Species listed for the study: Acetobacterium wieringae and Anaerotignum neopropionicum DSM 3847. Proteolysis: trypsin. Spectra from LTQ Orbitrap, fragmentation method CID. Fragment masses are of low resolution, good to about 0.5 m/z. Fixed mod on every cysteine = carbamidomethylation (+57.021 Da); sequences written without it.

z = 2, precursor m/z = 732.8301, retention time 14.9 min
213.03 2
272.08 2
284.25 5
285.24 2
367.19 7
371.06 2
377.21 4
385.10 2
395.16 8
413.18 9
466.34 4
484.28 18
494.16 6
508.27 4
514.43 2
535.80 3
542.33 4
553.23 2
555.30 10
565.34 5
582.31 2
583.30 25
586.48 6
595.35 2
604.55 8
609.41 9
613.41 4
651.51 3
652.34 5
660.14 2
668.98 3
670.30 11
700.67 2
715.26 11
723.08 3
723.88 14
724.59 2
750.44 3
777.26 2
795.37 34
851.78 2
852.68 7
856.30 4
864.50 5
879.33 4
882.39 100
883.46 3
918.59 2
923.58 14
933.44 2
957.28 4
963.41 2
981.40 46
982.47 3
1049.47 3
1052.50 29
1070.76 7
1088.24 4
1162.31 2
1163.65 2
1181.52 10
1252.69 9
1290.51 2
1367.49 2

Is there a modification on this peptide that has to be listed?
None to report.

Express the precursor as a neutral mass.
Neutral mass = 2 × (m/z − 1.00728) = 1463.646 Da.

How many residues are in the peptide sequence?
14 residues long.

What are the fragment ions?
377.21 is y3; 508.27 is y4; 609.41 is y5; 795.37 is y7; 882.39 is y8; 981.40 is y9; 1052.50 is y10; 1181.52 is y11; 1252.69 is y12; 213.03 is b2; 284.25 is b3; 413.18 is b4; 484.28 is b5; 583.30 is b6; 670.30 is b7; 856.30 is b9; 957.28 is b10; 777.26 is y7-H2O; 864.50 is y8-H2O; 963.41 is y9-H2O; 395.16 is b4-H2O; 466.34 is b5-H2O; 565.34 is b6-H2O; 652.34 is b7-H2O; 385.10 is a4; 555.30 is a6; 723.88 is precursor-H2O++; 883.46 is y8 isotope; 982.47 is y9 isotope

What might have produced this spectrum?
PDAEAVSGETMTEK - 0.99

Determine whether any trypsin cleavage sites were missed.
None present.

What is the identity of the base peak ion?
The peak at m/z 882.39 is the ion y8, which here means the last 8 residues (SGETMTEK), charge 1+.